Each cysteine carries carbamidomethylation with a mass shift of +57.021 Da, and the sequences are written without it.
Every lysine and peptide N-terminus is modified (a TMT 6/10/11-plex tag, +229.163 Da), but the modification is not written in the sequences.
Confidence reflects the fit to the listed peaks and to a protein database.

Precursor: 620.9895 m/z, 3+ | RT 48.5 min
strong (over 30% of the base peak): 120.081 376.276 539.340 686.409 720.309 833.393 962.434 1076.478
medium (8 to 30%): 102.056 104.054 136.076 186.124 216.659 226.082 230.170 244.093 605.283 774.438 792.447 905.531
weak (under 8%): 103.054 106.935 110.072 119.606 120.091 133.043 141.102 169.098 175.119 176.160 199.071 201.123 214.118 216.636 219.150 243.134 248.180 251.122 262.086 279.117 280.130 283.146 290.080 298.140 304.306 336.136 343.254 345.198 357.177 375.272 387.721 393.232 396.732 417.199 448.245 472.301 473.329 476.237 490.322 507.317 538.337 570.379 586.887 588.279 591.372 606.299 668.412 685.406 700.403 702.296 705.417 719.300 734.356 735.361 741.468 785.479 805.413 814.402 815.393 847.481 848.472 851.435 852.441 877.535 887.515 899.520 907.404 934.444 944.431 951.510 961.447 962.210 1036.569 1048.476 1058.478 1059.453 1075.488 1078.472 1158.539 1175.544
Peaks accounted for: y1 (376.28), y2 (539.34), y3 (686.41), y4 (785.48), y5 (899.52), b1 (345.20), b2 (476.24), b3 (605.28), b4 (720.31), b5 (833.39), b6 (962.43), b7 (1076.48), b8 (1175.54), b4-18 (702.30), b6-18 (944.43), b7-18 (1058.48), b7-17 (1059.45), a2 (448.25), a6 (934.44), internal NV-28 (186.12), internal NV (214.12), internal EN-18 (226.08), internal LE (243.13), internal EN (244.09), internal LEN (357.18), Imm-E (102.06), Imm-M (104.05), Imm-F (120.08), Imm-Y (136.08), whole tag (230.17)
Likeliest peptide: DMEDLENVFYK - 99%
Calculated mass: 1859.9381 Da
Precursor error: +4.6 ppm
Share of listed intensity explained: 73%
Cleavages seen: 10 of 10
Measured neutral mass: 1859.947 Da
Residues whose order the peaks leave open: none

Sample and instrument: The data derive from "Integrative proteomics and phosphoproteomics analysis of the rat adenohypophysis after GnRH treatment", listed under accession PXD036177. Sample organism: Rattus norvegicus. Recorded for this sample: material: adenohypophysis; multiplexed conditions: negative control and GnRH (gonadorelin) treated. Protein digestion was performed with trypsin. Data were collected with HCD fragmentation on Q Exactive HF.